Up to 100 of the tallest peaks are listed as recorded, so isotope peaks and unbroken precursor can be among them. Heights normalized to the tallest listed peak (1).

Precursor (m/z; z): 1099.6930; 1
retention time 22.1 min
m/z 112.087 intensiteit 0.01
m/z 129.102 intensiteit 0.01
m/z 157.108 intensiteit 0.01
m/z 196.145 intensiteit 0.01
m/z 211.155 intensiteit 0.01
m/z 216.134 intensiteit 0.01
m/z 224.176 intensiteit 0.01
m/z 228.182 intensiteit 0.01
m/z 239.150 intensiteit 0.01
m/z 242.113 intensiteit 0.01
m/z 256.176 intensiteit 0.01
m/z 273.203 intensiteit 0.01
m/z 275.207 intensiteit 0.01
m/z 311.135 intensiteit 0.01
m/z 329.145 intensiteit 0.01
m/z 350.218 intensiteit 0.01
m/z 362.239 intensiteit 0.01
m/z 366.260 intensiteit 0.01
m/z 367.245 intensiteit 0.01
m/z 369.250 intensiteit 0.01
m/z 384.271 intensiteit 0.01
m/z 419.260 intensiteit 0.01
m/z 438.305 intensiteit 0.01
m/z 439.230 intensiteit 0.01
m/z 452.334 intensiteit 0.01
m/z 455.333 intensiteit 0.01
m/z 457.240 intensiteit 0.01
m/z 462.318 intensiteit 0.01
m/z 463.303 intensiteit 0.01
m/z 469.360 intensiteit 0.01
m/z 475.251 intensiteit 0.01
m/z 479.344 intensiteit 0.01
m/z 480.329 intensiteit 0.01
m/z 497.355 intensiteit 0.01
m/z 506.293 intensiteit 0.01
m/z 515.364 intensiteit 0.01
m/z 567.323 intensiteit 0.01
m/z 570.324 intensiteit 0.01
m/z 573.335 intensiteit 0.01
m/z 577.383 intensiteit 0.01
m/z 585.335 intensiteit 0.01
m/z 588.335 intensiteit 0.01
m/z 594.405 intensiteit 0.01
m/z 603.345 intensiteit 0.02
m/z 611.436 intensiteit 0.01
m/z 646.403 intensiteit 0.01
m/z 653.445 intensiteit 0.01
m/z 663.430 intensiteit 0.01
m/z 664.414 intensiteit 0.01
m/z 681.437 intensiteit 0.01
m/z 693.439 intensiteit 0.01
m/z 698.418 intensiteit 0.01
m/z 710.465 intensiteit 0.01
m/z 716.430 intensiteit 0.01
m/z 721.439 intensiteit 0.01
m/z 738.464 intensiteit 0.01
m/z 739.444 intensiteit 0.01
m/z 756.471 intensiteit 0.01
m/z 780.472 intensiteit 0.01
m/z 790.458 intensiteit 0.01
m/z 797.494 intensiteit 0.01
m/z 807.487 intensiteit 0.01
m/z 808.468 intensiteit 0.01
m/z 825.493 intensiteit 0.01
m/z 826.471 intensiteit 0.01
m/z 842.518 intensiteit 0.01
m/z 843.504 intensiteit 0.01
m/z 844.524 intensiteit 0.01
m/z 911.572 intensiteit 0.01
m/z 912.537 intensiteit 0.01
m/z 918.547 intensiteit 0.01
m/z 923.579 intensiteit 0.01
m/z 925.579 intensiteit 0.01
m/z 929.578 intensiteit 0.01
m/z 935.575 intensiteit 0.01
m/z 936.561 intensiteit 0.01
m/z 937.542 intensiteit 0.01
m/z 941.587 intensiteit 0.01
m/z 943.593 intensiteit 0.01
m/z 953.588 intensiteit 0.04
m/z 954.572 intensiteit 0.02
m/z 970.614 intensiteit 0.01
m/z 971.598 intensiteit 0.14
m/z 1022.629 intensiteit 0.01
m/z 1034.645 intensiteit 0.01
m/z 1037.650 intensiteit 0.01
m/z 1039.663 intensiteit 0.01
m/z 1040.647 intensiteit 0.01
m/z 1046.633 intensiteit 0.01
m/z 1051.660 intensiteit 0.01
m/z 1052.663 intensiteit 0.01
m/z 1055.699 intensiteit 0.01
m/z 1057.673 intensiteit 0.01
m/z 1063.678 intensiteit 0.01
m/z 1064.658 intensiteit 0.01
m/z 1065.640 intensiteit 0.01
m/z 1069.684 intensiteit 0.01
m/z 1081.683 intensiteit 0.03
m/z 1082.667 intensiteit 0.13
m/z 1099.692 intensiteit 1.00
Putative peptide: RVKLPSGSKK, 0.99
Chemical formula: C48H90N16O13
Calculated mass: 1098.6873 Da
Explained intensity: 82%
Cleavages seen: 9 of 9
Protein: Large ribosomal subunit protein uL2 (RPL8, P62917)
Residues the ladder does not order: none
Fragment ions:
1099.692  precursor
1082.667  precursor-NH3
953.588  b9
1081.683  precursor-H2O
603.345  y6
936.561  b9-NH3
844.524  y8
716.430  y7
497.355  b4
943.593  y9
457.240  internal PSGSK
469.360  a4
825.493  b8
585.335  y6-H2O
384.271  b3
129.102  y1-H2O
797.494  a8
738.464  b7
698.418  y7-H2O
808.468  b8-NH3
935.575  b9-H2O
329.145  internal PSGS
663.430  b6-H2O
807.487  b8-H2O
681.437  b6
256.176  b2
721.439  b7-NH3
506.293  y5
419.260  y4
664.414  b6-NH3
925.579  y9-H2O
594.405  b5
216.134  internal SK
112.087  imm. R-NH3
275.207  y2
438.305  internal VKLP
242.113  internal PSG
228.182  a2
710.465  a7
653.445  a6
577.383  b5-NH3
362.239  y3

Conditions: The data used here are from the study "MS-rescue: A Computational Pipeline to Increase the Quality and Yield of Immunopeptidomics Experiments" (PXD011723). The sample was taken from Homo sapiens. Prep note: protease digestion skipped. The data come from Orbitrap Fusion Lumos.